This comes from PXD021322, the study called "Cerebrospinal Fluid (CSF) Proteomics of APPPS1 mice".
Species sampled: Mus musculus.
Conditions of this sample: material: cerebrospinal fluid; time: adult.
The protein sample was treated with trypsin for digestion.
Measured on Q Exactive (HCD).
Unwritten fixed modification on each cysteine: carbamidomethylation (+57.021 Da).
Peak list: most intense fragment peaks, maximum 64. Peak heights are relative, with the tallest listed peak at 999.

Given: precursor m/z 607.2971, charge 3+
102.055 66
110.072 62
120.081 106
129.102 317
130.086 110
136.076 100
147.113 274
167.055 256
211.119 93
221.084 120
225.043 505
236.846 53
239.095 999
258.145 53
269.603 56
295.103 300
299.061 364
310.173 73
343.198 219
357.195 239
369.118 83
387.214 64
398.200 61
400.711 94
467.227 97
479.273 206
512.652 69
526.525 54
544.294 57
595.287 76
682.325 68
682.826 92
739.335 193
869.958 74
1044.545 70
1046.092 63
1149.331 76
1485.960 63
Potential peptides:
1. ARPPGPHSSPSYEFYK [90%]
Share of listed intensity explained: 37% | Bonds covered: 7 of 15 | Protein: Ephrin-B3 (Efnb3, O35393) | Protein positions: 65-80 | Neutral mass: 1818.869 Da | Stretches of unproven order: A1-G5, P6-H7, P10-E13
Peaks accounted for:
102.055 66 E immonium
110.072 62 H immonium
120.081 106 F immonium
129.102 317 y1-H2O
130.086 110 y1-NH3
136.076 100 Y immonium
147.113 274 y1
167.055 256 ?
211.119 93 b2-NH3
221.084 120 ?
225.043 505 ?
236.846 53 ?
239.095 999 ?
258.145 53 ?
269.603 56 ?
295.103 300 ?
299.061 364 ?
310.173 73 y2
343.198 219 ?
357.195 239 b7++
369.118 83 ?
387.214 64 ?
398.200 61 ?
400.711 94 b8++
467.227 97 y7++
479.273 206 b5
512.652 69 ?
526.525 54 ?
544.294 57 ?
595.287 76 ?
682.325 68 b13++
682.826 92 b13++ iso1
739.335 193 y13-H2O++
869.958 74 ?
1044.545 70 ?
1046.092 63 ?
1149.331 76 ?
1485.960 63 ?